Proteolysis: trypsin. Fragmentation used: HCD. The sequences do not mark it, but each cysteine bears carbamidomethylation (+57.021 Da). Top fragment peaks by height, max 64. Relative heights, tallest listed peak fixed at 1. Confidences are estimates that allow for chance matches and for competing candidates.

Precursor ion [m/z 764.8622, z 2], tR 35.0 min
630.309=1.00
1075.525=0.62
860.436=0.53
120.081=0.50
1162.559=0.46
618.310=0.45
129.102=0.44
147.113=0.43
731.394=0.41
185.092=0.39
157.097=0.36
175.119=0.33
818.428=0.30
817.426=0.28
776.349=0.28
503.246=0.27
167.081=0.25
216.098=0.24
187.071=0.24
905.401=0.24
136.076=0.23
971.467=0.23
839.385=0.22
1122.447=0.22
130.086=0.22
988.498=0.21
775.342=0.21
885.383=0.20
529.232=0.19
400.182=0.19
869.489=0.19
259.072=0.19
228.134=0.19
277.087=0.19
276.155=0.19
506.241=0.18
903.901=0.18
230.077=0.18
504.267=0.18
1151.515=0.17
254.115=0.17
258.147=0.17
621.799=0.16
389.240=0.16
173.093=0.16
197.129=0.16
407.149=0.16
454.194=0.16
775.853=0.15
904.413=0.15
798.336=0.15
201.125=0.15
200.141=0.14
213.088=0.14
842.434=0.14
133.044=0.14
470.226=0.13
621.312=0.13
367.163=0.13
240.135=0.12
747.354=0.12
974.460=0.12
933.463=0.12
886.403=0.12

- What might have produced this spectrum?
  * (-17.03)-QSAPSSQEINDLEK (very high)

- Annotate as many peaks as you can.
  129.10: y1-H2O; 130.09: y1-NH3; 147.11: y1; 157.10: int PS-CO; 167.08: int PS-H2O; 185.09: int PS; 200.14: int IN-CO; 216.10: int SQ; 228.13: int IN; 230.08: int ND; 258.15: y2-H2O; 276.16: y2; 367.16: b4; 389.24: y3; 400.18: int PSSQ; 454.19: b5; 504.27: y4; 618.31: y5; 621.80: y11-NH3 2+; 630.31: y11 2+; 731.39: y6; 842.43: y7-H2O; 860.44: y7; 971.47: y8-NH3; 988.50: y8; 1075.53: y9; 1162.56: y10

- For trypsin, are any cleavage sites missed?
  No.

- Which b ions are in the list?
  b4 and b5.

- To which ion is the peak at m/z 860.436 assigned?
  The peak at m/z 860.436 is y7: the last 7 residues (EINDLEK), charge 1+.

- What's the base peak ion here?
  Assignment for m/z 630.309: y11 2+, i.e. the last 11 residues (PSSQEINDLEK), charge 2+.